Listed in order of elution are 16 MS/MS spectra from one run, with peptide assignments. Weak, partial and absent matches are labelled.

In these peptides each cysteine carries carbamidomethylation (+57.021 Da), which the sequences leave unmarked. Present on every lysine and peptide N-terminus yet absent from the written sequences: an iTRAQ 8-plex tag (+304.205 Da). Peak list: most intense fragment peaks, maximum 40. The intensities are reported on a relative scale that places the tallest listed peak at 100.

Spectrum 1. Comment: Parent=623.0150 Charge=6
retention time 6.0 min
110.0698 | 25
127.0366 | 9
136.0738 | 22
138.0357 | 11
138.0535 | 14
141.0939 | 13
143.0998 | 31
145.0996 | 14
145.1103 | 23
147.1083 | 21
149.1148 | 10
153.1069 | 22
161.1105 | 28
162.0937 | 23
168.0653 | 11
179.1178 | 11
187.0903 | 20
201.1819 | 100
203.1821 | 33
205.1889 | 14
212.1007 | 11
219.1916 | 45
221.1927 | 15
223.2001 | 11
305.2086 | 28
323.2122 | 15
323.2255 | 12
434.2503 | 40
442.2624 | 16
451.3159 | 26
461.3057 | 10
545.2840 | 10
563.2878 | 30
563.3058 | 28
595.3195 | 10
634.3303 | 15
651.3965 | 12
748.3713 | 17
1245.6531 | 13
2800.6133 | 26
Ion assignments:
451.3159 → y1+ +K
651.3965 → y3+ +AE
2800.6133 → y16+
434.2503 → b1+ +E
563.3058 → b2+ +E
634.3303 → b3+ +A
748.3713 → b4+ +N
545.2840 → b2-H2O+
110.0698 → Imm-H
305.2086 → cleaved tag
Sequence: EEANANKAHMLQPIFAKM[Oxidation]EAEK (tentative) or EEANANKAHM[Oxidation]LQPIFAKMEAEK (tentative)
The peaks do not settle the modification site.

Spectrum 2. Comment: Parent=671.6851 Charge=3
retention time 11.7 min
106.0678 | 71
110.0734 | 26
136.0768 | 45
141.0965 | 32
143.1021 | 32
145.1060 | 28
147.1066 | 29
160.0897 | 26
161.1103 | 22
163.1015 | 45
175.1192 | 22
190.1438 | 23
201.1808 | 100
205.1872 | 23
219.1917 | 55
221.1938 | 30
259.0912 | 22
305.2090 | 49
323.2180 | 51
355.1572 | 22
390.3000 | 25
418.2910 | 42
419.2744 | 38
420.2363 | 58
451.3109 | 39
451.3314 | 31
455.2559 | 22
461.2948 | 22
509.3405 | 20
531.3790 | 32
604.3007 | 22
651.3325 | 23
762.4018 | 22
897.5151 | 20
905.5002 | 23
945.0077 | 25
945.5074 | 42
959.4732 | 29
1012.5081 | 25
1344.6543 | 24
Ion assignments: none
Sequence: unidentified

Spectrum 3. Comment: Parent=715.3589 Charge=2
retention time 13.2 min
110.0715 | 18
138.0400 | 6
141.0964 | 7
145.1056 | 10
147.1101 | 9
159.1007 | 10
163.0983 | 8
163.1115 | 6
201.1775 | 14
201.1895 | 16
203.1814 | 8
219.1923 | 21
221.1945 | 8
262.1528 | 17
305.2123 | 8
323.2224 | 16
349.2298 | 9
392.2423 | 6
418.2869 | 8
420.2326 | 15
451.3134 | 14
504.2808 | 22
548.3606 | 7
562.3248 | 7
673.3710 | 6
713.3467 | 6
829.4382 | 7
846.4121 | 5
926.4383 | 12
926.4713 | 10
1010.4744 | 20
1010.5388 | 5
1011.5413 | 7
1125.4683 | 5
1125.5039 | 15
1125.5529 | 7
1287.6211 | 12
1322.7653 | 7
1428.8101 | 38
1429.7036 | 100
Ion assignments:
262.1528 → y2+ +SR
504.2808 → y4+ +LE
1010.4744 → y8+
420.2326 → b1+ +D
926.4383 → b5+
392.2423 → a1+
1429.7036 → precursor+
305.2123 → cleaved tag
Sequence: DYEVDLESR (tentative)

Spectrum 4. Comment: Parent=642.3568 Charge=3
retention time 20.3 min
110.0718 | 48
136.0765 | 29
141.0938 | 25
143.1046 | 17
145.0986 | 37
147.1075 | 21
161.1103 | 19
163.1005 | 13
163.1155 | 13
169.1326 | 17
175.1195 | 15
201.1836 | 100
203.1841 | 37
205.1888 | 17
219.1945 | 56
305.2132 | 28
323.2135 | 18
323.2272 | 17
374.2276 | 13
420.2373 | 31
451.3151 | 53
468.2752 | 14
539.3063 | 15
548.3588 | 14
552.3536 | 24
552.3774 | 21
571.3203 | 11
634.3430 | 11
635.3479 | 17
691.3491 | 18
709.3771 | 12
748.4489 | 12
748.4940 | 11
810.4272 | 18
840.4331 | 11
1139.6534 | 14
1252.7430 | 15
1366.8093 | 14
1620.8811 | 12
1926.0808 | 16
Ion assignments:
451.3151 → y1+ +K
748.4940 → y4+ +PVT
539.3063 → b2+ +SF
634.3430 → y9-H2O++
709.3771 → b4-H2O+
810.4272 → b5-H2O+
305.2132 → cleaved tag
Sequence: SFTSTSFDPVTK (fair)

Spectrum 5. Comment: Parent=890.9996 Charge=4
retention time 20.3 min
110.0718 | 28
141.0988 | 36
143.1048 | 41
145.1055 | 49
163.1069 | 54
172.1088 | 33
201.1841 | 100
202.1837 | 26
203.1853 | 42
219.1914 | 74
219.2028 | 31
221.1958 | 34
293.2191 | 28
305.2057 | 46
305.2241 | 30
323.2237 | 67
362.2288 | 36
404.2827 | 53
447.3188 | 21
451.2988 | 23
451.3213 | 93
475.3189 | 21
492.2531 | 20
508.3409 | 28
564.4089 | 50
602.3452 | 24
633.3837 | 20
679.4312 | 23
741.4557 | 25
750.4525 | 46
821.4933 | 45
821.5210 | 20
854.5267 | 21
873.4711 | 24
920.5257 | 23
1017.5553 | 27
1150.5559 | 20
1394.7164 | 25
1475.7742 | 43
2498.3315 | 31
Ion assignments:
451.3213 → y1+ +K
564.4089 → y2+ +L
679.4312 → y3+ +D
404.2827 → b1+ +V
741.4557 → b4+ +HTV
854.5267 → b5+ +L
362.2288 → b4-H2O++
475.3189 → b6-H2O++
110.0718 → Imm-H
Sequence: VHTVLIATQHDETVTNDKIASDLK (good)

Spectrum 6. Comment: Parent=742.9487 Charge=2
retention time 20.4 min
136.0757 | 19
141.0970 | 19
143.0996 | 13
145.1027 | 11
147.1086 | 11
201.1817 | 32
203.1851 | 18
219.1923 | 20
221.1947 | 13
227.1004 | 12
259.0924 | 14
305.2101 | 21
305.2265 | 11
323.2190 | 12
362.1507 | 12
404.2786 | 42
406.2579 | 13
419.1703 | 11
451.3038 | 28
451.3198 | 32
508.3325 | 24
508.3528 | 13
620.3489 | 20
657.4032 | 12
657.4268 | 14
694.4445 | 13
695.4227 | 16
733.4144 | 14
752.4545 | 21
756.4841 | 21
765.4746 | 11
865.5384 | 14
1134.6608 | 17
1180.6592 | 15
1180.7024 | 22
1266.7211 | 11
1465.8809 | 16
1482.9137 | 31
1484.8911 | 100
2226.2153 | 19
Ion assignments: none
Sequence: unidentified

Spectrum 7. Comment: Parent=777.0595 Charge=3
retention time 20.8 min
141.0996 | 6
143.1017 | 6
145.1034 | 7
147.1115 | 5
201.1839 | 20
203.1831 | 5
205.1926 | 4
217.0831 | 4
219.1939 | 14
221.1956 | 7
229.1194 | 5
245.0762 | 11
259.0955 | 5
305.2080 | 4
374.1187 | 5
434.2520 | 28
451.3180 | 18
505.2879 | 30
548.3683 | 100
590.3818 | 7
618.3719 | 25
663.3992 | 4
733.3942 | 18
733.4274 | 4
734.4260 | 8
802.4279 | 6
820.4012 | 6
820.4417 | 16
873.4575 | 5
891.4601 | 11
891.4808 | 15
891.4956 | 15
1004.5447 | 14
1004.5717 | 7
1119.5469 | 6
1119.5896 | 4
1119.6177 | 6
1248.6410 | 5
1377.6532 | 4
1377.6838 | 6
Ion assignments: none
Sequence: unknown

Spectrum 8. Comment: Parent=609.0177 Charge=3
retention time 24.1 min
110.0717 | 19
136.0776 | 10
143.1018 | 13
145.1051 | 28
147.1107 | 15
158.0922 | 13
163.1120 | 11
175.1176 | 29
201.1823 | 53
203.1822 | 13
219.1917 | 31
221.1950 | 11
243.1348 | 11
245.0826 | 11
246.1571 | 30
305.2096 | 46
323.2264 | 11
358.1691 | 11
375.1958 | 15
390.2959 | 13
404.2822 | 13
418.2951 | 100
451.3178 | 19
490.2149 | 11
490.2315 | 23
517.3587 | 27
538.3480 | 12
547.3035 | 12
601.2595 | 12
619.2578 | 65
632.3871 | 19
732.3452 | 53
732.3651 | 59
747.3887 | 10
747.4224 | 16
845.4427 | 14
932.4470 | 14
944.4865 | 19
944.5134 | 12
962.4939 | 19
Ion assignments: none
Sequence: no confident match

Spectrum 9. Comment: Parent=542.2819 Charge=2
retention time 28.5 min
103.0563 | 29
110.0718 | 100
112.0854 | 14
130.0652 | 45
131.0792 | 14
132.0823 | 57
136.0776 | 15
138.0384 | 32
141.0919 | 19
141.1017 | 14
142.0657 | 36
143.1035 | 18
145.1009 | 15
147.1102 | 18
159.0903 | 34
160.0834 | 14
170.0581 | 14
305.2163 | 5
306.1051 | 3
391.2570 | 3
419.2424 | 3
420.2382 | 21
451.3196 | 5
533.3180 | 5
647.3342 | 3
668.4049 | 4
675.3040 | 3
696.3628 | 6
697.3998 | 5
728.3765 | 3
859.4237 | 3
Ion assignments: none
Sequence: no reliable match

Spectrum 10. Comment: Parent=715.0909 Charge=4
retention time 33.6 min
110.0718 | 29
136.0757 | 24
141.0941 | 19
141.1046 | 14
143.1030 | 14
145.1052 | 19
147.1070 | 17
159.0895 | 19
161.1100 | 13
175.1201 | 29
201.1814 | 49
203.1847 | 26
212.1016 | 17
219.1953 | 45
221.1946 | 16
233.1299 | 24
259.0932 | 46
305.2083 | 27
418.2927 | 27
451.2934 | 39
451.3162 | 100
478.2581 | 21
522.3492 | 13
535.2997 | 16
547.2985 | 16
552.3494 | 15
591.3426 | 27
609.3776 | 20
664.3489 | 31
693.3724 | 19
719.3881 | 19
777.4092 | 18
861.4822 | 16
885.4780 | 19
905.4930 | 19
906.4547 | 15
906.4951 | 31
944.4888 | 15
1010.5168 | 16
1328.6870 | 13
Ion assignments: none
Sequence: no peptide assigned

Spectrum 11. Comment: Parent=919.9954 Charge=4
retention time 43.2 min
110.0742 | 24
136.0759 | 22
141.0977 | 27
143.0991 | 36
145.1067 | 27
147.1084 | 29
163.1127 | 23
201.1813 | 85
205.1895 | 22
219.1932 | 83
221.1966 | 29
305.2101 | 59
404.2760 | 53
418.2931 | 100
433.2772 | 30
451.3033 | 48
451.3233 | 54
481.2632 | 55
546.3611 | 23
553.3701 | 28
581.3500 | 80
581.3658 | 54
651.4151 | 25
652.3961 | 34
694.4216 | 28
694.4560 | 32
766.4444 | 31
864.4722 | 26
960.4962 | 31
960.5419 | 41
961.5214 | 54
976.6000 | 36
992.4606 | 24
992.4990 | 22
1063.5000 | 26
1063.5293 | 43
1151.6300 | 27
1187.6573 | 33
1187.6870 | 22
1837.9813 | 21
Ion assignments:
451.3233 → y1+ +K
976.6000 → y6+
418.2931 → b1+ +L
581.3658 → b2+ +Y
694.4560 → b3+ +I
553.3701 → a2+
110.0742 → Imm-H
136.0759 → Imm-Y
Sequence: LYIQTIDPDHEDKFDFDPLDVTK (tentative)

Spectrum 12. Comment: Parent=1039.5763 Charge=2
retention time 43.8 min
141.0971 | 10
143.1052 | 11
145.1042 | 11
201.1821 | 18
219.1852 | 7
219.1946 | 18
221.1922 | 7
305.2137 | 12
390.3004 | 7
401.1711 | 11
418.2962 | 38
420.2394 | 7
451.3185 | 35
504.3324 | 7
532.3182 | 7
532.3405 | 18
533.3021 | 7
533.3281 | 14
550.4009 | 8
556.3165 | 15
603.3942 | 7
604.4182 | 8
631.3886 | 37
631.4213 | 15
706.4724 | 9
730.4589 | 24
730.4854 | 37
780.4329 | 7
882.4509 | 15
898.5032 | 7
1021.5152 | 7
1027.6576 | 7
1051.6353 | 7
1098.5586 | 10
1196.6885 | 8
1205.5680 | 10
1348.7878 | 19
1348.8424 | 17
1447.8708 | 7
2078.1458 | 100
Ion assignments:
556.3165 → y5+
418.2962 → b1+ +I
533.3281 → b2+ +D
882.4509 → b5+ +SFD
390.3004 → a1+
305.2137 → cleaved tag
Sequence: IDSFDVEALEVPGVQR (fair)

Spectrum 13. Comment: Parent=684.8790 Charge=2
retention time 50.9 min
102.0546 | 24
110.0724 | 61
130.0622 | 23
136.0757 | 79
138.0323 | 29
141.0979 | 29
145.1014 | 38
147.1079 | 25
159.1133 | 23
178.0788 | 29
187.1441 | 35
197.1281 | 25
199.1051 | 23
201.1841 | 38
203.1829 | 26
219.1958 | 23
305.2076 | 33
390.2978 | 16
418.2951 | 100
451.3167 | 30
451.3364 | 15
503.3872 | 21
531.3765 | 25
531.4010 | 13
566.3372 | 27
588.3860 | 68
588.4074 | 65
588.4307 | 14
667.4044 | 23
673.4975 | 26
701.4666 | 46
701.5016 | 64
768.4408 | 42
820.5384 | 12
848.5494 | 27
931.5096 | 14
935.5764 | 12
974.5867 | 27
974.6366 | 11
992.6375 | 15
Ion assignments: none
Sequence: not identified

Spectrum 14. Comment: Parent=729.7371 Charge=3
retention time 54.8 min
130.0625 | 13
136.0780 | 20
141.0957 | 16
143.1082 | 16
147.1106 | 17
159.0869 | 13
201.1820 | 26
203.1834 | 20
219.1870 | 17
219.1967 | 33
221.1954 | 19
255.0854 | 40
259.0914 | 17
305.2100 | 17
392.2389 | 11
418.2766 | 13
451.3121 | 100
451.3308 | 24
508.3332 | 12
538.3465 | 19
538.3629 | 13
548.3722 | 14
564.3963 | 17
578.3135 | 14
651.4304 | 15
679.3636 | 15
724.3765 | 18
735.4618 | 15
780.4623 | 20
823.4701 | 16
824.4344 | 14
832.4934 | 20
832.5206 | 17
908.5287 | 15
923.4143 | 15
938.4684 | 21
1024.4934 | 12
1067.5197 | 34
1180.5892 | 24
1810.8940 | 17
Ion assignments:
451.3121 → y1+ +K
538.3465 → y2+ +S
651.4304 → y3+ +I
780.4623 → y4+ +E
908.5287 → y5+ +Q
724.3765 → b4+
823.4701 → b5+ +V
938.4684 → b6+ +D
1067.5197 → b7+ +E
1180.5892 → b8+ +L
305.2100 → cleaved tag
Sequence: GQSFVDELVQEISK (firm)

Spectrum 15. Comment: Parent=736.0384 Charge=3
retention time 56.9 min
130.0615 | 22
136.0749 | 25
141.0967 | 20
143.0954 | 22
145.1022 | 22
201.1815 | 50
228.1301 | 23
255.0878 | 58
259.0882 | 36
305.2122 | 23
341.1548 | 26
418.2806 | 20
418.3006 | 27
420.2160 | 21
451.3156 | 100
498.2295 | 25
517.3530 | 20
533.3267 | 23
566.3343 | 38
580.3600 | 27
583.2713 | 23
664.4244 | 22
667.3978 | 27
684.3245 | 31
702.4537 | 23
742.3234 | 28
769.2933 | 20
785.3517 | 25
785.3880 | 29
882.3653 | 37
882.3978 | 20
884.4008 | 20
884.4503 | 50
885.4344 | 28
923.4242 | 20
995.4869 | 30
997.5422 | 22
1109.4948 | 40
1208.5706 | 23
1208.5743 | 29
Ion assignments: none
Sequence: unidentified

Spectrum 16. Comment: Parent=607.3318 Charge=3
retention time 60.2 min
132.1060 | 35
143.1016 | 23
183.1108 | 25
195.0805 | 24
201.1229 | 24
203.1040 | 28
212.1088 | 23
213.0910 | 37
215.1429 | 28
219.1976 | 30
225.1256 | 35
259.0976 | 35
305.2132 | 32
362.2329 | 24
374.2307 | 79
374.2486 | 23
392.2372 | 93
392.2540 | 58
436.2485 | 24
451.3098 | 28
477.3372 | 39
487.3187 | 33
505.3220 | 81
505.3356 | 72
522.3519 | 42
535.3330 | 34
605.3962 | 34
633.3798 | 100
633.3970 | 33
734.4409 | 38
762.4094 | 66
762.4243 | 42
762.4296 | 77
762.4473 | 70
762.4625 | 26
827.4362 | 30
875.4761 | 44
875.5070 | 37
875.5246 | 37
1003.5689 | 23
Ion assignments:
392.2372 → b1+ +S
505.3220 → b2+ +I
633.3798 → b3+ +Q
762.4296 → b4+ +E
875.5070 → b5+ +L
1003.5689 → b6+ +Q
487.3187 → b2-H2O+
477.3372 → a2+
605.3962 → a3+
Sequence: SIQELQTELDNLL (good)

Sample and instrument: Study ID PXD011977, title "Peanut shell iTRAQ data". Material from Arachis hypogaea was analysed. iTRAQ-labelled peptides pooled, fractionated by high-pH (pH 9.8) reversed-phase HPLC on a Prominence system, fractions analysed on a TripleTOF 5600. Sample conditions: run type: fraction series; material: shell; extract: high-pH reversed-phase peptide fraction; itraq channels: mixed treatment conditions. The enzyme used for digestion was trypsin. The spectra were recorded on TripleTOF 5600.